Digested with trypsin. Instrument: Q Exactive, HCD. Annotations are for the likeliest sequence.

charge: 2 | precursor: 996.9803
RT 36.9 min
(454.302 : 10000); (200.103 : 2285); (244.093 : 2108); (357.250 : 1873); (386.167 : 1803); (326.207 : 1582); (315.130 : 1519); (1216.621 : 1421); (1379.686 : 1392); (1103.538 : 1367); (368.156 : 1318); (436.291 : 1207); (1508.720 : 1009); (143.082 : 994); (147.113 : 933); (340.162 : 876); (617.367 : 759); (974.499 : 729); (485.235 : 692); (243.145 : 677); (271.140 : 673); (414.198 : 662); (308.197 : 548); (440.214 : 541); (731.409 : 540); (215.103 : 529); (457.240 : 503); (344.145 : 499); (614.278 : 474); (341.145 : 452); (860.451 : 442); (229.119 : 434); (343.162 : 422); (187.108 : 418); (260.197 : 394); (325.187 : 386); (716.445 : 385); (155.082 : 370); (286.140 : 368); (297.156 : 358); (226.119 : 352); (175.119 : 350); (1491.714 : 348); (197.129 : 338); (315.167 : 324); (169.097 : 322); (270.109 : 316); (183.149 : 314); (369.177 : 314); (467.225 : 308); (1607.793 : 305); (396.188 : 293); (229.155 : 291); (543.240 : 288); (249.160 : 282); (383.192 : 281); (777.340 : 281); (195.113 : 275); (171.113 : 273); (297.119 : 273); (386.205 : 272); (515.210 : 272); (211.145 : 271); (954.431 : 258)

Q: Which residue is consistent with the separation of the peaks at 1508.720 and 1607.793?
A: The gap comes to 99.073. The residue that fits is valine (V), residue mass 99.068.

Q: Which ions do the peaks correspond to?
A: y1+ 147.113; y2+ 260.197; y3+ 357.250; y4+ 454.302; y5+ 617.367; y6+ 731.409; y7+ 860.451; y8+ 974.499; y9+ 1103.538; y10+ 1216.621; y11+ 1379.686; y12+ 1508.720; y13+ 1607.793; b2+ 143.082; b3+ 200.103; b4+ 271.140; b5+ 386.167; b6+ 485.235; b7+ 614.278; b8+ 777.340; y4-H2O+ 436.291; y12-NH3+ 1491.714; b5-H2O+ 368.156; b6-H2O+ 467.225; a4+ 243.145; a6+ 457.240; internal PL-CO 183.149; internal DV-CO 187.108; internal PP 195.113; internal PL 211.145; internal DV 215.103; internal VE 229.119; internal EN 244.093; internal ADV 286.140; internal PPL 308.197; internal AGAD 315.130; internal GADV 343.162; internal DVE 344.145

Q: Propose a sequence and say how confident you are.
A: AAGADVEYLENENYPPLK 0.99

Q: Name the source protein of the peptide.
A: 3-phosphoshikimate 1-carboxyvinyltransferase (aroA, B6EIX8), residues 136 to 153.

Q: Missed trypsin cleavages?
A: No missed cleavages.